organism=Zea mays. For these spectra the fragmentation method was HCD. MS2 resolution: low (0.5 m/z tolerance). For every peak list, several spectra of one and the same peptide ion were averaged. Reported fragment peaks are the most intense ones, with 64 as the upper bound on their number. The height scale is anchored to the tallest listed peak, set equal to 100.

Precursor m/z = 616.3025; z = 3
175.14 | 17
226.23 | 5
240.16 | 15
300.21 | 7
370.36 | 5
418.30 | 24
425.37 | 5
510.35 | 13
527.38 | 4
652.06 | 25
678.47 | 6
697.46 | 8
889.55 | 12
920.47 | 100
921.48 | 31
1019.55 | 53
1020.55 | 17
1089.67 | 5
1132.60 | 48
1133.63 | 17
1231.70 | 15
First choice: TGSIDAAVLVHSYDNER
Chance of being right: 0.90
Next best: none found
Modified residues: none; Molecular formula: C78H123N23O29; Calculated mass: 1845.8857 Da; Cleavages seen: 7 of 16
Labelled peaks: 175.14 = y1, 418.30 = y3, 510.35 = y8^2, 527.38 = b6-H2O, 652.06 = y11^2, 697.46 = b8-H2O, 920.47 = y7, 921.48 = y7 iso1, 1019.55 = y8, 1020.55 = y8 iso1, 1132.60 = y9, 1133.63 = y9 iso1, 1231.70 = y10